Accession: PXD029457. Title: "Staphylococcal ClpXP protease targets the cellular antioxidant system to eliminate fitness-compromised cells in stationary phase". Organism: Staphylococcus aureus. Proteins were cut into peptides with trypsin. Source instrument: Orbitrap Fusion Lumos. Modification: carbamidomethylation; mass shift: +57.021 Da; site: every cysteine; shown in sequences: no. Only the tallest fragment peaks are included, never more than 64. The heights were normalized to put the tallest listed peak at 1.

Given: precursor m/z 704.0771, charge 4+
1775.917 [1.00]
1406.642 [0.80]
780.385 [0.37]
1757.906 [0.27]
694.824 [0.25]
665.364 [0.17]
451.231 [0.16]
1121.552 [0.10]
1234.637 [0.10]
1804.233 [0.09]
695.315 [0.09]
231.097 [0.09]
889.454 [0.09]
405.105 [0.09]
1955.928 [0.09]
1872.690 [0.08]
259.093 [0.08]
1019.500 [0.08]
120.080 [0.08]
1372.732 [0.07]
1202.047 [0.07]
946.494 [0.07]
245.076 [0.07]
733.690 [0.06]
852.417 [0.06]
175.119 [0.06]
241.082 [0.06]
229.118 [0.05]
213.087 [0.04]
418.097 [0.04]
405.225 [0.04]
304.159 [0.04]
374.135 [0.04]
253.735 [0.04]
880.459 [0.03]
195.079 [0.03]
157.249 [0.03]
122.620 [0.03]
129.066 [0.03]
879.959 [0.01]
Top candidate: EELDECFDPK(+42.01)HHLNQVDTIFER - 0.35 / anything else - 0.65
Peak annotations: 1775.917 -> y14 | 780.385 -> y6 | 1757.906 -> y14-18 | 665.364 -> y5 | 451.231 -> y3 | 1121.552 -> y9 | 1234.637 -> y10 | 231.097 -> a2 | 405.105 -> int DEC | 259.093 -> b2 | 1019.500 -> y16^2 | 120.080 -> F immonium | 245.076 -> int DE | 852.417 -> y20^3 | 175.119 -> y1 | 241.082 -> b2-18 | 229.118 -> int LD | 213.087 -> int DP | 405.225 -> int PK(+42.01)H | 304.159 -> y2 | 879.959 -> y14-17^2